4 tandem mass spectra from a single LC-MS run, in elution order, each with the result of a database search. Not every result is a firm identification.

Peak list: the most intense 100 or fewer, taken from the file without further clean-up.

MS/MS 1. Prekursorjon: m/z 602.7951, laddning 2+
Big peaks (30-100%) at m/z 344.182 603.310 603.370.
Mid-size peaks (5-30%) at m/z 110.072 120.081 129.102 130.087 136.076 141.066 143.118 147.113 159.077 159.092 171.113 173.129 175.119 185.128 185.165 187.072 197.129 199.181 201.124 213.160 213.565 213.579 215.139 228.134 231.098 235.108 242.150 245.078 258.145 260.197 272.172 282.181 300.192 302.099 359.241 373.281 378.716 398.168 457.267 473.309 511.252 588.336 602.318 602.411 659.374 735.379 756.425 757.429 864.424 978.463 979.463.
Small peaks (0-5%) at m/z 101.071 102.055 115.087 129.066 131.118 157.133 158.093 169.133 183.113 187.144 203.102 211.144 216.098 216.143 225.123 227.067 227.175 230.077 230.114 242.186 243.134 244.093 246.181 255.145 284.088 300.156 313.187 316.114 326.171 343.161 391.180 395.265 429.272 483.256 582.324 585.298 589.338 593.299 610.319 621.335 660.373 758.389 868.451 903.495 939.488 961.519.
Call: GEDFPAN(deam)NIVK
P(correct): 95%
Interpreted peaks:
102.055 → immonium E
120.081 → immonium F
129.102 → y1-H2O
130.087 → y1-NH3
147.113 → y1
159.077 → a2
187.072 → b2
246.181 → y2
284.088 → b3-H2O
302.099 → b3
343.161 → internal-N(deam)NI
378.716 → y7++
398.168 → internal-PAN(deam)N
473.309 → y4
511.252 → internal-PAN(deam)NI
588.336 → y5
589.338 → y5 M+1
610.319 → internal-PAN(deam)NIV
659.374 → y6
660.373 → y6 M+1
756.425 → y7
757.429 → y7 M+1
903.495 → y8

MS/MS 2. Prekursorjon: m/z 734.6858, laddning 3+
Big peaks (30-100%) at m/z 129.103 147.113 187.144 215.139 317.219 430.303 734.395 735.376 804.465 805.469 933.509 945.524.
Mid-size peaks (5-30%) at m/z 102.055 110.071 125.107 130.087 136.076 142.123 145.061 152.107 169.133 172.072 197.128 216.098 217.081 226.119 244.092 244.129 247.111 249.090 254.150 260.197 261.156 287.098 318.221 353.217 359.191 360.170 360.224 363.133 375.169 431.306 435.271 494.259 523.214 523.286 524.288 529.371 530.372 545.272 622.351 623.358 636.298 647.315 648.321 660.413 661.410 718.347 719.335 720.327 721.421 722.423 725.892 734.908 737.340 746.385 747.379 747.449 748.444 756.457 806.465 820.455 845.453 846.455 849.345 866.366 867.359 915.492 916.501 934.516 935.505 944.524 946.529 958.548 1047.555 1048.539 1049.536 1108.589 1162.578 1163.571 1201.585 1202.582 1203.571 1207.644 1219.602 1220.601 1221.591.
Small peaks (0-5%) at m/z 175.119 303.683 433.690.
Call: LTGSYNTM(ox)VGNN(deam)EGSMVLGLK
P(correct): 90%
Other candidates: LTGSYNTM(ox)VGNN(deam)EGSMVLGIK 5%
Interpreted peaks for the first candidate:
102.055 → immonium E
129.103 → y1-H2O
130.087 → y1-NH3
136.076 → immonium Y
145.061 → internal-GS
147.113 → y1
172.072 → internal-GN
187.144 → a2
197.128 → b2-H2O
215.139 → b2
216.098 → internal-NT
247.111 → internal-M(ox)V
249.090 → internal-TM(ox)
254.150 → b3-H2O
260.197 → y2
287.098 → internal-GNN(deam)
317.219 → y3
318.221 → y3 M+1
359.191 → b4
363.133 → internal-NTM(ox)
375.169 → internal-GSMV
430.303 → y4
431.306 → y4 M+1
529.371 → y5
530.372 → y5 M+1
636.298 → b6
660.413 → y6
719.335 → b7-H2O
720.327 → b7-NH3
737.340 → b7
747.449 → y7
804.465 → y8
805.469 → y8 M+1
806.465 → y8 M+2
866.366 → b8-H2O
867.359 → b8-NH3
915.492 → y9-H2O
916.501 → y9-H2O M+1
933.509 → y9
934.516 → y9 M+1
1048.539 → y10
1049.536 → y10 M+1
1162.578 → y11
1201.585 → y12-H2O
1202.582 → y12-NH3
1219.602 → y12
1220.601 → y12 M+1

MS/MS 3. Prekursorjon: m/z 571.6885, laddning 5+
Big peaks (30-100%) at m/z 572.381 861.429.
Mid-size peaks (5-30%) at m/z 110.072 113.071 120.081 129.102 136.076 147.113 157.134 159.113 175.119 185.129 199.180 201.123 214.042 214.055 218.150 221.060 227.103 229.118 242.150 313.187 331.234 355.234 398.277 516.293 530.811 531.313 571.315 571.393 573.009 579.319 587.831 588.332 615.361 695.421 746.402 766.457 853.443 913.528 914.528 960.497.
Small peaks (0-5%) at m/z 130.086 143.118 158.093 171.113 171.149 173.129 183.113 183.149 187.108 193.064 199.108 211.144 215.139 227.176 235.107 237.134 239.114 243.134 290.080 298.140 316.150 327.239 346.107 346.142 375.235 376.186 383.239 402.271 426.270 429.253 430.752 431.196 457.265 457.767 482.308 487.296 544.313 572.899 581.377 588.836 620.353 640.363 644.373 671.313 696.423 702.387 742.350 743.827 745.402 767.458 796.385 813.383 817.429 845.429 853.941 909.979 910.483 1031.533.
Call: GM(diox)SVSDLADKLSTDDLNSLIAHAHRR
P(correct): 85%
Interpreted peaks:
110.072 → immonium H
158.093 → y1-NH3
175.119 → y1
193.064 → a2
221.060 → b2
290.080 → b3-H2O
430.752 → y7++
487.296 → y8++
530.811 → y9++
531.313 → y9++ M+1
579.319 → y10-NH3++
587.831 → y10++
588.332 → y10++ M+1
588.836 → y10++ M+2
644.373 → y11++
796.385 → b23+++
853.443 → y15++
853.941 → y15++ M+1
909.979 → y16++
910.483 → y16++ M+1
1031.533 → y18++

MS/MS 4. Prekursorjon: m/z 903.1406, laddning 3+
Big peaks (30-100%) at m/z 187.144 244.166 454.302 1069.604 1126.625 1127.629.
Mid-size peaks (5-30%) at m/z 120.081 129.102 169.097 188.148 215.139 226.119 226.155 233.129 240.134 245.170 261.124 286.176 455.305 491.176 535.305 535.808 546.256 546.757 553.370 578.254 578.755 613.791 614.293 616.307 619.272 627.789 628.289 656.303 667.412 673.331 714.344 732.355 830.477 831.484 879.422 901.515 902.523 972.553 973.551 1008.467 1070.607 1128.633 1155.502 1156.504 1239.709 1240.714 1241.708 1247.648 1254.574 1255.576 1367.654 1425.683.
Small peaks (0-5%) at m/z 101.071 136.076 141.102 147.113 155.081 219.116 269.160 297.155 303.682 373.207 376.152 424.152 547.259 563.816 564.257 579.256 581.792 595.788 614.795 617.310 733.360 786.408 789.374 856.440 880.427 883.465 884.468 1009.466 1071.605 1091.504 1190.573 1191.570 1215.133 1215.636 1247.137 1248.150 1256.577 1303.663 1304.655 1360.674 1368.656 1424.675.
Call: TIPYS(fo)DKLFEM(ox)VLGPAAYNVPLPK
P(correct): 65%
Other candidates: TIPYSDK(fo)LFEM(ox)VLGPAAYNVPLPK 15%
Interpreted peaks for the first candidate:
120.081 → immonium F
129.102 → y1-H2O
136.076 → immonium Y
141.102 → internal-PA-CO
147.113 → y1
155.081 → internal-GP
169.097 → internal-PA
187.144 → a2
188.148 → a2 M+1
215.139 → b2
226.119 → internal-GPA
226.155 → y2-H2O
233.129 → internal-PY-CO
240.134 → internal-PAA
244.166 → y2
245.170 → y2 M+1
261.124 → internal-PY
297.155 → internal-GPAA
376.152 → internal-PYS(fo)
424.152 → internal-FEM(ox)
454.302 → y4
455.305 → y4 M+1
491.176 → internal-PYS(fo)D
535.305 → y10++
535.808 → y10++ M+1
553.370 → y5
563.816 → y11++
616.307 → internal-PAAYNV
617.310 → internal-PAAYNV M+1
619.272 → internal-PYS(fo)DK
667.412 → y6
732.355 → internal-PYS(fo)DKL
733.360 → internal-PYS(fo)DKL M+1
830.477 → y7
831.484 → y7 M+1
901.515 → y8
902.523 → y8 M+1
972.553 → y9
973.551 → y9 M+1
1069.604 → y10
1070.607 → y10 M+1
1071.605 → y10 M+2
1126.625 → y11
1127.629 → y11 M+1
1128.633 → y11 M+2
1215.133 → y22-CH4SO++
1215.636 → y22-CH4SO++ M+1
1239.709 → y12
1240.714 → y12 M+1
1241.708 → y12 M+2
1247.137 → y22++
1247.648 → y22++ M+1
1248.150 → y22++ M+2

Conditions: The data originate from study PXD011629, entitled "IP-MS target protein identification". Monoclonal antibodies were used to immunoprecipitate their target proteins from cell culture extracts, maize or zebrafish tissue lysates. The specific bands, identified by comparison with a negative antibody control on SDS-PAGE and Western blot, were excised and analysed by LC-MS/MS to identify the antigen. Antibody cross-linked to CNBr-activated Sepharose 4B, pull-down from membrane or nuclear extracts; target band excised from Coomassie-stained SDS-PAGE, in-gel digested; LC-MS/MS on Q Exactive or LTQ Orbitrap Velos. Recorded for this sample: material: SDS-PAGE gel band of immunoprecipitate; treatment: immunoprecipitation with monoclonal antibody; extract: antibody pull-down, in-gel digest. The enzyme used for digestion was trypsin. The fragmentation method was HCD.